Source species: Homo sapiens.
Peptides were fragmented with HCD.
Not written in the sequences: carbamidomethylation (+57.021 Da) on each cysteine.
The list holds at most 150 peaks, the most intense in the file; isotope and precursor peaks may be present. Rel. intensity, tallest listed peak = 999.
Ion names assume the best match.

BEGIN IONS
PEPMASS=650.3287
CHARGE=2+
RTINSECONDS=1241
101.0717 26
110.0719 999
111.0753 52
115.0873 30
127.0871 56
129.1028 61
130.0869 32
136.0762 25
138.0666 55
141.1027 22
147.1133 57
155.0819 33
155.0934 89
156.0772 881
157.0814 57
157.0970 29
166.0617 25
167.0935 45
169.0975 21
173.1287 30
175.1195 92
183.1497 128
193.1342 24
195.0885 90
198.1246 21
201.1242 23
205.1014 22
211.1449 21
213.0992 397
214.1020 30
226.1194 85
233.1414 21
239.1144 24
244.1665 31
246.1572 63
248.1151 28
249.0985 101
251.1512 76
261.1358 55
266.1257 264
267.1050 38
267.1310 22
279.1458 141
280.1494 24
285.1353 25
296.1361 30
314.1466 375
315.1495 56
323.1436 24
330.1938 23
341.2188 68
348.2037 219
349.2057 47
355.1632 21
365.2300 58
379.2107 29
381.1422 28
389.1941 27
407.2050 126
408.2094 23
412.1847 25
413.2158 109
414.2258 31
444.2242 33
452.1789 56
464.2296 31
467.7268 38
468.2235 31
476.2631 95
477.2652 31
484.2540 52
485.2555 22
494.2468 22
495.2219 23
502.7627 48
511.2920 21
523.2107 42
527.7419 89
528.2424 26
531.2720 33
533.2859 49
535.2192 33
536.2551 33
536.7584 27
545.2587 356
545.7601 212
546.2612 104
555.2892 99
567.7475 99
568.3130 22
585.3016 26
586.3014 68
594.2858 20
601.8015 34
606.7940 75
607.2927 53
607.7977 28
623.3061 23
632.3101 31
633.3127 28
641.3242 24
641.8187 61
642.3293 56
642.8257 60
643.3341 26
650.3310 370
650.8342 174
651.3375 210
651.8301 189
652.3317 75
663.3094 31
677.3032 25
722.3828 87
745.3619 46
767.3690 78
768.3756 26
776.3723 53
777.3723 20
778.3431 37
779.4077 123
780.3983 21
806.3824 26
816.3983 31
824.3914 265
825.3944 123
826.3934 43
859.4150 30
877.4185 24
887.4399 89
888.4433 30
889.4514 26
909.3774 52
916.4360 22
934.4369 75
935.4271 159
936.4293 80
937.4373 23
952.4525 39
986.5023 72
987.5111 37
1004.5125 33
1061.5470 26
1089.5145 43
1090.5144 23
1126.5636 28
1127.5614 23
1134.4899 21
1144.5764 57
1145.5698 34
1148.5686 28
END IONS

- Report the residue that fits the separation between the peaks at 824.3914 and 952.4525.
  A residue mass of 128.0586, that of glutamine (Q), matches the observed gap of 128.0611.

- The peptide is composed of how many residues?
  13 amino acid residues.

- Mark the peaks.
  101.0717 imm Q, 110.0719 imm H, 111.0753 imm H iso1, 127.0871 internal GP-CO, 138.0666 y1-H2O, 155.0819 internal GP, 156.0772 y1, 157.0814 y1 iso1, 173.1287 internal VT-CO, 183.1497 a2, 193.1342 b2-H2O, 195.0885 y2-H2O, 201.1242 internal VT, 211.1449 b2, 213.0992 y2, 214.1020 y2 iso1, 251.1512 internal IH, 266.1257 internal HQ, 267.1310 internal HQ iso1, 296.1361 y3-H2O, 314.1466 y3, 315.1495 y3 iso1, 330.1938 b3-H2O, 348.2037 b3, 349.2057 b3 iso1, 355.1632 internal PDAA, 379.2107 internal IHQ, 413.2158 y4, 444.2242 b9^2+, 467.7268 y10-H2O^2+, 476.2631 b4, 477.2652 b4 iso1, 484.2540 y5, 485.2555 y5 iso1, 533.2859 b5, 536.2551 y11-H2O^2+, 536.7584 y11-H2O^2+ iso1, 545.2587 y11^2+, 545.7601 y11^2+ iso1, 546.2612 y11^2+ iso2, 555.2892 y6, 601.8015 y12^2+, 641.3242 prec-H2O^2+, 641.8187 prec-NH3^2+, 650.3310 prec^2+, 650.8342 prec^2+ iso1, 651.3375 prec^2+ iso2, 745.3619 b7, 767.3690 y8, 768.3756 y8 iso1, 806.3824 y9-H2O, 816.3983 b8, 824.3914 y9, 825.3944 y9 iso1, 826.3934 y9 iso2, 887.4399 b9, 888.4433 b9 iso1, 889.4514 b9 iso2, 934.4369 y10-H2O, 935.4271 y10-NH3, 936.4293 y10-NH3 iso1, 937.4373 y10-NH3 iso2, 952.4525 y10, 986.5023 b10, 987.5111 b10 iso1, 1089.5145 y11, 1090.5144 y11 iso1, 1126.5636 b12-H2O, 1127.5614 b12-H2O iso1, 1144.5764 b12, 1145.5698 b12 iso1

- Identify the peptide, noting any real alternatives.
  {"PIHQGPDAAVTGH": 0.99}

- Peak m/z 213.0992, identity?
  What appears at m/z 213.0992 is y2, namely the last 2 residues (GH), charge 1+.

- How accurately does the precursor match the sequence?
  The deviation from the calculated m/z of 650.3257 is +4.7 ppm.